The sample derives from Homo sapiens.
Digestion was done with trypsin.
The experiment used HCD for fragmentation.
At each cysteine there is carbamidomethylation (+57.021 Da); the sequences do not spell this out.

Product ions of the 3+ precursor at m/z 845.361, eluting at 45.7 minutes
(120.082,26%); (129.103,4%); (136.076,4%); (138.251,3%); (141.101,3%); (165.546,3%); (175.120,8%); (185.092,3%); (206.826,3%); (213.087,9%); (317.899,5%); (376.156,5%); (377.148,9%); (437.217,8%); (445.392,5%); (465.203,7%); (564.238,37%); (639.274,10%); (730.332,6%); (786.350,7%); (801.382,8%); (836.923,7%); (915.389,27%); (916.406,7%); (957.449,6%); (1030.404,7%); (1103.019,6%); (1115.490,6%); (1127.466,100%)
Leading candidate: PSTNGTTAAGGFDTEPDEFSDFDR, good, 90%
Molecular formula: C107H152N28O44
Calculated monoisotopic mass: 2533.0517 Da
Backbone bonds with an ion: 10 of 23
From protein: Epsin-1 (EPN1, Q9Y6I3)
Residues the ladder does not order: P1-S2, T3-A8, G10-E15, S20-D21, F22-D23
Identified fragments:
(120.082,26%) <F immonium>; (129.103,4%) <unassigned>; (136.076,4%) <unassigned>; (138.251,3%) <unassigned>; (141.101,3%) <unassigned>; (165.546,3%) <unassigned>; (175.120,8%) <y1>; (185.092,3%) <b2>; (206.826,3%) <unassigned>; (213.087,9%) <PD internal>; (317.899,5%) <unassigned>; (376.156,5%) <unassigned>; (377.148,9%) <GGFD internal>; (437.217,8%) <y3>; (445.392,5%) <unassigned>; (465.203,7%) <unassigned>; (564.238,37%) <y9++>; (639.274,10%) <y5>; (730.332,6%) <b8>; (786.350,7%) <y6>; (801.382,8%) <b9>; (836.923,7%) <unassigned>; (915.389,27%) <y7>; (916.406,7%) <unassigned>; (957.449,6%) <unassigned>; (1030.404,7%) <y8>; (1103.019,6%) <unassigned>; (1115.490,6%) <unassigned>; (1127.466,100%) <y9>